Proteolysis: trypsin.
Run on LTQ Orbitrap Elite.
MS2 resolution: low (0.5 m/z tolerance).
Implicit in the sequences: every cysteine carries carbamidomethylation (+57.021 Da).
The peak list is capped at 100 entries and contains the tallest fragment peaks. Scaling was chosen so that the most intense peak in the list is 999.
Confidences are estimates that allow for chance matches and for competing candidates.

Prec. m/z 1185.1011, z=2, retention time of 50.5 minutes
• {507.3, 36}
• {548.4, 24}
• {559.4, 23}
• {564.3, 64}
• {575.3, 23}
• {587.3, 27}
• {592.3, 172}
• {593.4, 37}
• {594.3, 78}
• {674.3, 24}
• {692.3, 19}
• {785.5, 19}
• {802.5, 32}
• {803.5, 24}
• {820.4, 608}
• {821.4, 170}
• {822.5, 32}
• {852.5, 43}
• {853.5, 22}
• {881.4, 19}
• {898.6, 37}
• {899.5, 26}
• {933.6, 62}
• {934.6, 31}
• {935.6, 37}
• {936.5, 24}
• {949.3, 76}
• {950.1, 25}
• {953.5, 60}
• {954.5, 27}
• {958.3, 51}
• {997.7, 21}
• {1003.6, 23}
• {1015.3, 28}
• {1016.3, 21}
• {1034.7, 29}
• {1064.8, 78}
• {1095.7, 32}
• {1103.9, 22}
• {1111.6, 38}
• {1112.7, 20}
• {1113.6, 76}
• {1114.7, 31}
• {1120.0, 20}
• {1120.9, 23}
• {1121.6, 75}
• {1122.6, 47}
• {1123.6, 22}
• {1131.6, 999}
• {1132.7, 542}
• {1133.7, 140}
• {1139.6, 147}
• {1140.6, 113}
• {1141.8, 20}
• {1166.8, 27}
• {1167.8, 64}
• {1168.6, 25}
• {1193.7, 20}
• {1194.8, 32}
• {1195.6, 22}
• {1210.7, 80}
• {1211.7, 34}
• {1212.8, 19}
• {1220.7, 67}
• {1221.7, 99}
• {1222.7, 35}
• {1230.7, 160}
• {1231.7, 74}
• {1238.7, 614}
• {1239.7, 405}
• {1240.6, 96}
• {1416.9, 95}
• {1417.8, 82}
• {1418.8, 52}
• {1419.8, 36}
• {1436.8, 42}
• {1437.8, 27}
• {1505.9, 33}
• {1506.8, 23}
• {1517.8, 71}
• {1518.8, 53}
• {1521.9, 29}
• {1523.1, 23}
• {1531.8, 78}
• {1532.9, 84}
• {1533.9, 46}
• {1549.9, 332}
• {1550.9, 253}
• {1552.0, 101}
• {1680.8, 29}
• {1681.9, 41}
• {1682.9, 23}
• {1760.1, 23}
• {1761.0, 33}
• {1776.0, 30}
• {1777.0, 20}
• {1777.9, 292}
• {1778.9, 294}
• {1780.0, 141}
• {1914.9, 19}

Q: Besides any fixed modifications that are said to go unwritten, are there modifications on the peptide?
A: Negative.

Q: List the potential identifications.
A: LQVNHPYTWVPTLPESCLSK
How sure: 0.99

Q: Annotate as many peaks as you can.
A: 507.3 -> y4, 594.3 -> y5, 820.4 -> y7, 933.6 -> y8, 1034.7 -> y9, 1131.6 -> y10, 1230.7 -> y11, 1416.9 -> y12, 1517.8 -> y13, 1680.8 -> y14, 1777.9 -> y15, 592.3 -> b5, 852.5 -> b7, 953.5 -> b8, 1139.6 -> b9, 1238.7 -> b10, 1436.8 -> b12, 1549.9 -> b13, 1776.0 -> b15, 802.5 -> y7-H2O, 1113.6 -> y10-H2O, 1761.0 -> y15-NH3, 575.3 -> b5-NH3, 935.6 -> b8-H2O, 1121.6 -> b9-H2O, 1220.7 -> b10-H2O, 1221.7 -> b10-NH3, 1531.8 -> b13-H2O, 1532.9 -> b13-NH3, 564.3 -> a5, 1111.6 -> a9, 1210.7 -> a10, 593.4 -> b5 M+1, 821.4 -> y7 M+1, 853.5 -> b7 M+1, 934.6 -> y8 M+1, 954.5 -> b8 M+1, 1132.7 -> y10 M+1, 1140.6 -> b9 M+1, 1222.7 -> b10-NH3 M+1, 1231.7 -> y11 M+1, 1239.7 -> b10 M+1, 1417.8 -> y12 M+1, 1437.8 -> b12 M+1, 1518.8 -> y13 M+1, 1533.9 -> b13-NH3 M+1, 1550.9 -> b13 M+1, 1777.0 -> b15 M+1, 1778.9 -> y15 M+1

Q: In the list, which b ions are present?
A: b5, b7, b8, b9, b10, b12, b13 and b15.

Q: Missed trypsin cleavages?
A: None present.